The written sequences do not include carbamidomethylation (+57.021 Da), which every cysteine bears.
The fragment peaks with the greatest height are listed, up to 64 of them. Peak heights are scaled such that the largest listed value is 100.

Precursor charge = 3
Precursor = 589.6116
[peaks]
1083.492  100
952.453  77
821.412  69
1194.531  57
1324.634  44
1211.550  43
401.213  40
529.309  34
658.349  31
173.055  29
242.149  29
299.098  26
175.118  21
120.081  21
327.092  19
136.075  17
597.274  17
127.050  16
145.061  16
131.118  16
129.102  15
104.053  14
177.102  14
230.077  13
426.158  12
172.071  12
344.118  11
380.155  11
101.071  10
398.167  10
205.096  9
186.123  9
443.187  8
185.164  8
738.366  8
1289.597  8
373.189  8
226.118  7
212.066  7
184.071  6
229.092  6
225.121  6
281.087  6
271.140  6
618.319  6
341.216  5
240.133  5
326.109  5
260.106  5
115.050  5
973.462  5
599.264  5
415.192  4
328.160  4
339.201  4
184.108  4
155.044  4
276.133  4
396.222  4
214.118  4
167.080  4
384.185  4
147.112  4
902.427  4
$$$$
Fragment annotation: 175.118 = y1; 401.213 = y3; 529.309 = y4; 658.349 = y5; 821.412 = y6; 952.453 = y7; 1083.492 = y8; 1211.550 = y9; 1324.634 = y10; 173.055 = b2; 230.077 = b3; 344.118 = b4; 443.187 = b5; 384.185 = y3-NH3; 1194.531 = y9-NH3; 597.274 = y9-H2O++; 155.044 = b2-H2O; 212.066 = b3-H2O; 326.109 = b4-H2O; 327.092 = b4-NH3; 426.158 = b5-NH3; 145.061 = a2; 415.192 = a5; 115.050 = int GG; 172.071 = int GN; 186.123 = int NV-CO; 214.118 = int NV; 229.092 = int GGN; 242.149 = int LQ; 260.106 = int QM; 271.140 = int GNV; 328.160 = int GGNV; 341.216 = int VLQ; 373.189 = int LQM; 101.071 = imm. Q; 104.053 = imm. M; 136.075 = imm. Y
Assignment: N(+0.98)GGNVLQMMYEKPER
Certainty: toss-up, 60%
Competing matches: NGGN(+0.98)VLQMMYEKPER, long shot, 35%
Neutral mass: 1765.813 Da

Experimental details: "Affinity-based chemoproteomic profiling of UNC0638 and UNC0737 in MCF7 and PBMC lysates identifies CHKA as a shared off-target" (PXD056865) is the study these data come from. The sample originates from Homo sapiens. Sample details: strain: peripheral blood mononuclear cells; material: whole cell lysate; extract: affinity pull-down on immobilised UNC0965 (biotinylated UNC0638). The sample was digested using trypsin. Acquisition instrument: Q Exactive. Multiply charged fragments may be listed at their singly charged m/z, since the data were charge-deconvoluted.